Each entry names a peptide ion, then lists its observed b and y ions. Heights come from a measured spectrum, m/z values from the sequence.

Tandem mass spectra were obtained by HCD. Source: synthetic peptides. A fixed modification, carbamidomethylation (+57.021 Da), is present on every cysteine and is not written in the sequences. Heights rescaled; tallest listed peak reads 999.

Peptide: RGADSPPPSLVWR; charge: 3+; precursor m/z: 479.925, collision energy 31
175.119,41 [y1]
244.117,16 [b5++]
285.167,7 [b3]
292.643,99 [b6++]
341.169,18 [b7++]
361.198,29 [y2]
379.221,31 [y6++]
389.696,3 [b8++]
400.194,176 [b4]
427.748,101 [y7++]
433.212,5 [b9++]
460.267,50 [y3]
476.274,37 [y8++]
487.226,999 [b5]
573.351,42 [y4]
584.279,44 [b6]
660.383,118 [y5]
757.436,657 [y6]
854.488,235 [y7]
865.416,11 [b9]
951.541,4 [y8]
978.500,5 [b10]

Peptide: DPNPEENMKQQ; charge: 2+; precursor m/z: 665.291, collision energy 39
147.076,999 [y1]
213.087,603 [b2]
275.135,132 [y2]
327.130,258 [b3]
403.230,318 [y3]
534.270,140 [y4]
648.313,103 [y5]
777.356,93 [y6]
1003.451,155 [y8]

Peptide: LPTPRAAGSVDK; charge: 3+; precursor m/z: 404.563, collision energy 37
147.113,999 [y1]
211.144,84 [b2]
262.140,925 [y2]
361.208,75 [y3]
448.240,37 [y4]
450.749,614 [y9++]
501.272,287 [y10++]
505.262,87 [y5]
549.799,141 [y11++]
576.299,59 [y6]
647.336,90 [y7]
803.437,15 [y8]
900.490,264 [y9]
1001.537,44 [y10]

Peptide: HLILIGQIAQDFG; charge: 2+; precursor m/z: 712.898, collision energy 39
223.108,398 [y2]
251.150,909 [b2]
324.216,70 [b6++]
364.234,826 [b3]
388.245,60 [b7++]
477.318,999 [b4]
590.402,703 [b5]
647.424,198 [b6]
775.482,919 [b7]
888.567,171 [b8]
959.604,67 [b9]
1202.689,57 [b11]

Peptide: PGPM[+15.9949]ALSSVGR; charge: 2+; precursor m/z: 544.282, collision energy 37
155.081,273 [b2]
175.119,204 [y1]
232.140,71 [y2]
252.134,77 [b3]
331.209,61 [y3]
399.170,67 [b4]
418.241,196 [y4]
418.718,27 [y8++]
467.245,516 [y9++]
470.207,87 [b5]
495.755,92 [y10++]
505.273,775 [y5]
583.291,20 [b6]
618.357,565 [y6]
689.394,999 [y7]
757.355,16 [b8]
836.429,200 [y8]
933.482,54 [y9]
990.504,144 [y10]

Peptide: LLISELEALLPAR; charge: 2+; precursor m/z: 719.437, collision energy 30
175.119,124 [y1]
227.175,999 [b2]
340.259,204 [b3]
343.209,599 [y3]
427.292,25 [b4]
456.293,355 [y4]
556.334,110 [b5]
569.377,203 [y5]
606.353,42 [y11++]
640.414,251 [y6]
669.418,42 [b6]
769.457,383 [y7]
798.461,57 [b7]
869.498,171 [b8]
882.541,282 [y8]
982.582,62 [b9]
1011.583,119 [y9]
1098.615,445 [y10]
1211.699,209 [y11]

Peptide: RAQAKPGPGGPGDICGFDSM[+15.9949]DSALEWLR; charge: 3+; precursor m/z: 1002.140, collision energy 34
175.119,241 [y1]
228.146,29 [b2]
288.203,102 [y2]
326.698,42 [b6++]
355.209,100 [b7++]
356.204,118 [b3]
427.241,156 [b4]
460.757,130 [b10++]
474.282,250 [y3]
537.794,74 [b12++]
555.336,916 [b5]
595.307,999 [b13++]
603.325,158 [y4]
651.849,142 [b14++]
709.410,211 [b7]
716.409,116 [y5]
731.865,63 [b15++]
760.375,49 [b16++]
787.446,91 [y6]
833.910,38 [b17++]
863.485,102 [b9]
874.478,398 [y7]
891.423,142 [b18++]
920.506,125 [b10]
989.505,181 [y8]
1189.607,171 [b13]
1223.573,104 [y10]
1338.599,54 [y11]
1542.689,36 [y13]

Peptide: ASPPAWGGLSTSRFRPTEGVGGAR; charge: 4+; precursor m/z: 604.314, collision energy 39
159.076,78 [b2]
175.119,213 [y1]
256.129,31 [b3]
303.178,15 [y3]
360.199,45 [y4]
459.267,18 [y5]
500.270,24 [y10++]
516.289,82 [y6]
526.610,12 [y15+++]
564.304,13 [y16+++]
573.804,29 [y11++]
583.311,60 [y17+++]
602.319,309 [y18+++]
645.331,27 [y7]
664.345,532 [y19+++]
688.024,548 [y20+++]
695.371,14 [y13++]
720.375,999 [y21+++]
745.895,22 [y14++]
746.379,31 [y8]
747.378,35 [b23+++]
752.726,86 [y22+++]
789.411,28 [y15++]
843.432,105 [y9]
874.464,17 [y17++]
885.458,18 [b17++]
902.974,52 [y18++]
996.014,19 [y19++]
1031.532,19 [y20++]

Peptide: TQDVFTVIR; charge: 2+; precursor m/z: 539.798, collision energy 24
175.119,49 [y1]
230.114,661 [b2]
288.203,49 [y2]
318.197,4 [y5++]
345.140,305 [b3]
367.732,2 [y6++]
387.271,47 [y3]
444.209,132 [b4]
488.319,167 [y4]
489.274,68 [y8++]
591.277,21 [b5]
635.388,502 [y5]
692.325,7 [b6]
734.456,195 [y6]
791.393,5 [b7]
849.483,999 [y7]
904.477,3 [b8]
977.541,13 [y8]